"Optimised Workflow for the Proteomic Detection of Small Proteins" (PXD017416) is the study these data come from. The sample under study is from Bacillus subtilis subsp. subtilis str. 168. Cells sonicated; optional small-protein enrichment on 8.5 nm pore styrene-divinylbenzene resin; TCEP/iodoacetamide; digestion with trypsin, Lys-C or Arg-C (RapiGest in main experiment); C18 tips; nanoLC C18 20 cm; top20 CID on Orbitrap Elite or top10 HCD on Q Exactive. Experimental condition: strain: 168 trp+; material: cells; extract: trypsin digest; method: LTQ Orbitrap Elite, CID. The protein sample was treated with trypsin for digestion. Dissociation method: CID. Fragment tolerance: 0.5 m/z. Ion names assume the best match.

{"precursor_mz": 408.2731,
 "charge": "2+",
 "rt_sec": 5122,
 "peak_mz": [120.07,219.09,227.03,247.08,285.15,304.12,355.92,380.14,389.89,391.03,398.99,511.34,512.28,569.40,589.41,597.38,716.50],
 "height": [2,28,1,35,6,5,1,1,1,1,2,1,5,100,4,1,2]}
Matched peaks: 569.40: y(5) | 285.15: y(5)^2+ | 247.08: b(2) +VF | 219.09: a(2) | 120.07: imm. F
Rank 1: VFPLLVK - good, 90%
Formula: C42H70N8O8; Calculated monoisotopic mass: 814.5317 Da; Error: -0.0 ppm; Explained intensity: 87%; From protein: Probable mannose-6-phosphate isomerase GmuF (gmuF, O05511); Position in protein: 78-84; Taxon: Bacillus subtilis; Observed mass: 814.532 Da; Residues the ladder does not order: V1-F2, P3-K7